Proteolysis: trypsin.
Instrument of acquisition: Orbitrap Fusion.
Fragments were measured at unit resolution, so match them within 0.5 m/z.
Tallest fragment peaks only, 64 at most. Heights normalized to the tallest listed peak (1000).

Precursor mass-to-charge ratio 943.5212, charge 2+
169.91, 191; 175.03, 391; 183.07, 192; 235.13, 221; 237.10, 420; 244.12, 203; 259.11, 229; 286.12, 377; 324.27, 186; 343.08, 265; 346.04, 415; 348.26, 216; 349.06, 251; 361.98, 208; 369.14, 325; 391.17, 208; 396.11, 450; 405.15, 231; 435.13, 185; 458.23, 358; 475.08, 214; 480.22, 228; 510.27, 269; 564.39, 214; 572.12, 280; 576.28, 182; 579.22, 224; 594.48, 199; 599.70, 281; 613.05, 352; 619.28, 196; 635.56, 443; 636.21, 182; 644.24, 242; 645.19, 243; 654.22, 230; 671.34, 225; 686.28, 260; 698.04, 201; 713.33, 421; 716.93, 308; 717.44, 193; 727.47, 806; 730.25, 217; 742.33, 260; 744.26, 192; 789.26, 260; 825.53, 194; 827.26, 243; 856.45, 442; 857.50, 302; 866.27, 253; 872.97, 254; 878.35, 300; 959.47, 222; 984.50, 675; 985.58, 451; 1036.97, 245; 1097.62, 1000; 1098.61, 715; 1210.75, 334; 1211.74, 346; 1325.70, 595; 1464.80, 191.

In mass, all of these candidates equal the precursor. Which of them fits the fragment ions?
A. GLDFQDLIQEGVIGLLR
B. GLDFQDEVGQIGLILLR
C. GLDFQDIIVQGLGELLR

GLDFQDLIQEGVIGLLR, candidate A. Per candidate, the matched b and y ions number 10 for A, 5 for B and 8 for C.

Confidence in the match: 99%
Marked peaks: 1097.62 = y10 | 727.47 = y7 or y13²⁺ | 1098.61 = y10+i | 984.50 = y9 | 1325.70 = y12 | 985.58 = y9+i | 856.45 = y8 | 175.03 = y1 | 286.12 = b3 | 458.23 = y4 | 1210.75 = y11 | 857.50 = y8+i | 789.26 = b7 | 405.15 = a4